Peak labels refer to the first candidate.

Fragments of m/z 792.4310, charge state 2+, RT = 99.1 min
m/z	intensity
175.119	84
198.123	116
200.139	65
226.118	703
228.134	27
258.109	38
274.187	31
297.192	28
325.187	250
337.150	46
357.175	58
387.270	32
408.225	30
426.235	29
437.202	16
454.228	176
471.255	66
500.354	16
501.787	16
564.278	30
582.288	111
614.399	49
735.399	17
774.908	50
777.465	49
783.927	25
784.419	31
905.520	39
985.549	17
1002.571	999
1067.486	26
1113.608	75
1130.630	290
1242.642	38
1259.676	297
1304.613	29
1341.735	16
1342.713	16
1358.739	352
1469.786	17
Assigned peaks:
175.119  y1
274.187  y2
387.270  y3
500.354  y4
614.399  y5
777.465  y6
905.520  y7
1002.571  y8
501.787  y8^2
1130.630  y9
1259.676  y10
1358.739  y11
226.118  b2
325.187  b3
454.228  b4
582.288  b5
985.549  y8-17
1113.608  y9-17
1242.642  y10-17
437.202  b4-17
564.278  b5-18
1067.486  b9-17
198.123  a2
297.192  a3
426.235  a4
200.139  internal QV-28
228.134  internal QV
258.109  internal EQ
357.175  internal QVE
Ranked matches: {"PQVEQPQYNLLVR": "99%"}
Formula: C71H114N20O21
Monoisotopic mass: 1582.8467 Da
Precursor error: +0.4 ppm
Matched intensity: 92%
Protein: Aldo/keto reductase (B9G79_02005, A0A1Z3N4T8)
Organism: Bdellovibrio bacteriovorus
Neutral mass: 1582.847 Da
Stretches of unproven order: P1-Q2

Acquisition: Sample details: organism: Bdellovibrio bacteriovorus; material: cells; extract: whole cell extract; method: Q Exactive, HCD, 120 min gradient. The digesting enzyme was trypsin. Precursor fragmentation: HCD.